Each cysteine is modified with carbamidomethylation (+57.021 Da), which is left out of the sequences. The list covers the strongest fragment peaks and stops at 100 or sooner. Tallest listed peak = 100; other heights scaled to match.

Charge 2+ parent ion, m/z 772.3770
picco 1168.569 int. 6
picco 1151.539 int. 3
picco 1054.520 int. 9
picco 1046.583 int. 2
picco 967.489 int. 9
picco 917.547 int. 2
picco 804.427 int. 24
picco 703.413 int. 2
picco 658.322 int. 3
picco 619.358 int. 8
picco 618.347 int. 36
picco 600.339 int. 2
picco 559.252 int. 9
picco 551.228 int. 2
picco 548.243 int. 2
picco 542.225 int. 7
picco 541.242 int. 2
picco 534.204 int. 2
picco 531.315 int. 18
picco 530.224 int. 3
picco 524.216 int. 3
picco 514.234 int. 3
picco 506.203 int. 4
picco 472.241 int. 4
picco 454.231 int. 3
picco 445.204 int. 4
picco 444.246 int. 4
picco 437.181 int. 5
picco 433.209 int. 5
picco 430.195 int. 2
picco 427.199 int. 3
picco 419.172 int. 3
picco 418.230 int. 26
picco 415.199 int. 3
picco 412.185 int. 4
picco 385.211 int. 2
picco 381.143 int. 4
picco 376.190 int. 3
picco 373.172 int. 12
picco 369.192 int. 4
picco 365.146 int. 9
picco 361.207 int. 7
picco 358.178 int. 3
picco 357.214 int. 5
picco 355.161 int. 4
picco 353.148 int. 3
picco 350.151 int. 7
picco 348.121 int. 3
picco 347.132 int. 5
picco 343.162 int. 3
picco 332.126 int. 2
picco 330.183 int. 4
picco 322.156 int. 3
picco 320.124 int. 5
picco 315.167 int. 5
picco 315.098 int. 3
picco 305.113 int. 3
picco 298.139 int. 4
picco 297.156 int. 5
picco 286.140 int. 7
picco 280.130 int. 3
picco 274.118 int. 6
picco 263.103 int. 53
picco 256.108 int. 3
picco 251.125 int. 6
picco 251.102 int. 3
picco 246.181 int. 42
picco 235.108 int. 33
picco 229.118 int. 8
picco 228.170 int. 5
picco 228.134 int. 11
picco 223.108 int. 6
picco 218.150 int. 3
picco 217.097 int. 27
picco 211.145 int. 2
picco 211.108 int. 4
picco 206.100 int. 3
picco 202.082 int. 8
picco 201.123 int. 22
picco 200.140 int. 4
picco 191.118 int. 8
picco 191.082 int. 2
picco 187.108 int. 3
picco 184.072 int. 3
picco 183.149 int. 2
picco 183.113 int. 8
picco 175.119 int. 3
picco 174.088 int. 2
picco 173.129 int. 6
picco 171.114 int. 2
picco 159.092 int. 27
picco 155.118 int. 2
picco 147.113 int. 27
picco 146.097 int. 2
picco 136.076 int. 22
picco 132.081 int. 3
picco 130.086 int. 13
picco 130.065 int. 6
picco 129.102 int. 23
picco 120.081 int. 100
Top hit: FDLNSYWSLGDVK
Estimated probability: 0.99
Other contenders: none in contention
Mods: none
Formula: C72H102N16O22
Theoretical neutral mass: 1542.7355 Da
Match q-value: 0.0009
Protein: Uncharacterized protein (TDE_1269, Q73N86)
Residues: 26-38
Organism: Treponema denticola
Measured neutral mass: 1542.739 Da
Cleavage: one end was not made by the enzyme
Assigned peaks: 147.113 is y1, 246.181 is y2, 361.207 is y3, 418.230 is y4, 531.315 is y5, 618.347 is y6, 804.427 is y7, 967.489 is y8, 1054.520 is y9, 1168.569 is y10, 263.103 is b2, 376.190 is b3, 129.102 is y1-H2O, 130.086 is y1-NH3, 228.170 is y2-H2O, 600.339 is y6-H2O, 1151.539 is y10-NH3, 358.178 is b3-H2O, 559.252 is b5-H2O, 235.108 is a2, 171.114 is int(LG), 173.129 is int(SL-CO), 174.088 is int(NS-CO), 183.113 is int(SL-H2O), 184.072 is int(NS-H2O), 200.140 is int(LN-CO), 201.123 is int(SL), 202.082 is int(NS), 223.108 is int(SY-CO), 228.134 is int(LN), 229.118 is int(DL), 251.102 is int(SY), 256.108 is int(WS-H2O), 274.118 is int(WS), 286.140 is int(LGD), 297.156 is int(LNS-H2O), 315.167 is int(LNS), 322.156 is int(YW-CO), 343.162 is int(DLN), 350.151 is int(YW), 365.146 is int(NSY), 373.172 is int(SLGD), 385.211 is int(LGDV), 419.172 is int(SYW-H2O), 430.195 is int(DLNS), 437.181 is int(SYW), 524.216 is int(SYWS), 551.228 is int(NSYW), 120.081 is immonium F, 136.076 is immonium Y, 159.092 is immonium W

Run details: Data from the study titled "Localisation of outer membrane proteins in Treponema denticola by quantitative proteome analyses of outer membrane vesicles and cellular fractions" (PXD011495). Biological source: Treponema denticola ATCC 35405. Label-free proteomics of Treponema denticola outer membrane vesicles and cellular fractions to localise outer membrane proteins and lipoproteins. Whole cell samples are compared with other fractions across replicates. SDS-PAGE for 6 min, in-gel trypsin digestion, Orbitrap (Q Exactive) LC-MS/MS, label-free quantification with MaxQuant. Recorded for this sample: strain: ATCC 35405. Proteolytic enzyme: trypsin. Instrument and fragmentation method: Q Exactive, HCD.